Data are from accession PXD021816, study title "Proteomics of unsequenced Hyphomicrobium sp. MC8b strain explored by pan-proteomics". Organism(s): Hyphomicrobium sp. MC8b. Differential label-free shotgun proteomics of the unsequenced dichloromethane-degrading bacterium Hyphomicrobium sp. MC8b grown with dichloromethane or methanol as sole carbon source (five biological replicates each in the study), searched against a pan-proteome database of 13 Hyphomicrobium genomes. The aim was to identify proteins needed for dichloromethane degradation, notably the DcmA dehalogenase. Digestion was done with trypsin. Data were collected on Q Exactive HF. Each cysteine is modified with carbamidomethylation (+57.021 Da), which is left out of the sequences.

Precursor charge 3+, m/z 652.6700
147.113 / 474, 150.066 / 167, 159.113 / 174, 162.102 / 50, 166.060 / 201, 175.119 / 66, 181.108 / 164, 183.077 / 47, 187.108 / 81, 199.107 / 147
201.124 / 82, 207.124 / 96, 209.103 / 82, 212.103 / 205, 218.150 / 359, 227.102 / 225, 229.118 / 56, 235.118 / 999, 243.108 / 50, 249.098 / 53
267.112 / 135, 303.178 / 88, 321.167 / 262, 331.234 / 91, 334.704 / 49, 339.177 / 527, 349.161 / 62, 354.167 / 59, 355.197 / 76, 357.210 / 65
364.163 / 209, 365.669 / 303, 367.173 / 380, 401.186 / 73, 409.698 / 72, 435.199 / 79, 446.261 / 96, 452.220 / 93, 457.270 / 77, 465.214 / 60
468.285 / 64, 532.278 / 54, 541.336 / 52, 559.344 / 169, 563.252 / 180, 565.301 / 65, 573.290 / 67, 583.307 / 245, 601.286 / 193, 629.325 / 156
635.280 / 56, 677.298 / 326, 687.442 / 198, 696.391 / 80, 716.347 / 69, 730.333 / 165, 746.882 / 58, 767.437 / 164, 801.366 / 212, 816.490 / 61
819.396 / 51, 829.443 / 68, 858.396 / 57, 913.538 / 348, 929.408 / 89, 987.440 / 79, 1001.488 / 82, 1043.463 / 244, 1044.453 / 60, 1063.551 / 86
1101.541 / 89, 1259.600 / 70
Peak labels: -
Candidate peptides: not identified